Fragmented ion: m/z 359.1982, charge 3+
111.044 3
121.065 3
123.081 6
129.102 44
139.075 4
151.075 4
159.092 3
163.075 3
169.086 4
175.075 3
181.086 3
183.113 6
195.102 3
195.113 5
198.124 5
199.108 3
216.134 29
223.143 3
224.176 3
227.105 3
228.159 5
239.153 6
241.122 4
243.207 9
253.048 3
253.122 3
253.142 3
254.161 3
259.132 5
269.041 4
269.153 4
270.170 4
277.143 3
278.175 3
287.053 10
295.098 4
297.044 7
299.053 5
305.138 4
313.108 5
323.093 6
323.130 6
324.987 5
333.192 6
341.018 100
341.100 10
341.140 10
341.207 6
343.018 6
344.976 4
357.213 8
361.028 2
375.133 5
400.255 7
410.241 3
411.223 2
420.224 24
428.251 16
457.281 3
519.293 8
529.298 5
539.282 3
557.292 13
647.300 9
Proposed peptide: KLDAEVSKW, secure, 99%
Modified residues: none
Elemental formula: C49H78N12O15
Monoisotopic mass: 1074.5710 Da
Cleavages seen: 5 of 8
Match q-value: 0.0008
From protein: Catenin alpha-1 (CTNNA1, P35221)
Protein positions: 697-705
Measured neutral mass: 1074.573 Da
Order not fixed by the main ion series: K1-D3, K8-W9
Ions assigned:
333.19	y2
420.22	y3
519.29	y4
357.21	b3
428.25	b4
557.29	b5
224.18	b2-18
410.24	b4-18
411.22	b4-17
539.28	b5-18
400.26	a4
529.30	a5
159.09	W immonium

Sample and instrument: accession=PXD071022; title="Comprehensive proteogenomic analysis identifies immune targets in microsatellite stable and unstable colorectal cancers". Origin (species): Homo sapiens. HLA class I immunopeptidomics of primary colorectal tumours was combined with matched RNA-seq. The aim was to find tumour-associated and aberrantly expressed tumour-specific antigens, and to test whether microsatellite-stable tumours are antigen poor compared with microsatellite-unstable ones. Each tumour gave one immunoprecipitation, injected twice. Experimental condition: material: primary tumor tissue (colon); clinical group: mucinous adenocarcinoma; extract: HLA class I peptides (W6/32 immunoprecipitation). The peptides were not produced by a protease digestion step. Data were collected on Orbitrap Ascend.